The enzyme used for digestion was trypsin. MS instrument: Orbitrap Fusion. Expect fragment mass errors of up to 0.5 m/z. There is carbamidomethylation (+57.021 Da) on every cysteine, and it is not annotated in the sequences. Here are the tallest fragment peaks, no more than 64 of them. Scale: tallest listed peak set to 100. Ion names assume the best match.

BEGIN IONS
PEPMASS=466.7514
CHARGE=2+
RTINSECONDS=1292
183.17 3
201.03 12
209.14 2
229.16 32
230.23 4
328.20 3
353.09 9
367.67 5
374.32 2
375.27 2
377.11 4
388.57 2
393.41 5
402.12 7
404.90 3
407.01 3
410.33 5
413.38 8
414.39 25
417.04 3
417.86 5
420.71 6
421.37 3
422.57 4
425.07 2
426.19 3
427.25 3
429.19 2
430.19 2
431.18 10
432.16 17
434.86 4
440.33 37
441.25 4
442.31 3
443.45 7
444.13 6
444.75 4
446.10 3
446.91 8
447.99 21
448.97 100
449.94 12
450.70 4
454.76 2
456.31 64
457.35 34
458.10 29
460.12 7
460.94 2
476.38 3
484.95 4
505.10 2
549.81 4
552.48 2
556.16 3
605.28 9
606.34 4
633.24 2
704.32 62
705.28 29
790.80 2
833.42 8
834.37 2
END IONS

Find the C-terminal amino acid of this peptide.
Lysine [K].

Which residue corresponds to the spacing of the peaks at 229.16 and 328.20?
Difference 99.04, in line with valine (V) (residue mass 99.07).

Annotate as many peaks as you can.
377.11 → y(3)+
605.28 → y(5)+
704.32 → y(6)+
353.09 → y(6)++
833.42 → y(7)+
229.16 → b(2)+
328.20 → b(3)+
201.03 → a(2)+
606.34 → y(5)+ 13C
705.28 → y(6)+ 13C
834.37 → y(7)+ 13C

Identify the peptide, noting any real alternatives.
VEVEVTEK (good)

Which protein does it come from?
Phosphoenolpyruvate-protein phosphotransferase (ptsP, A0AAC9QV29), residues 23 to 30 (other genes whose proteins hold it: 1).

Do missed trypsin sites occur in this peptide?
The peptide contains none.

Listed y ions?
y3, y5, y6 and y7.

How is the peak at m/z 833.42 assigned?
m/z 833.42 is identified as y(7)+, representing the last 7 residues (EVEVTEK), charge 1+.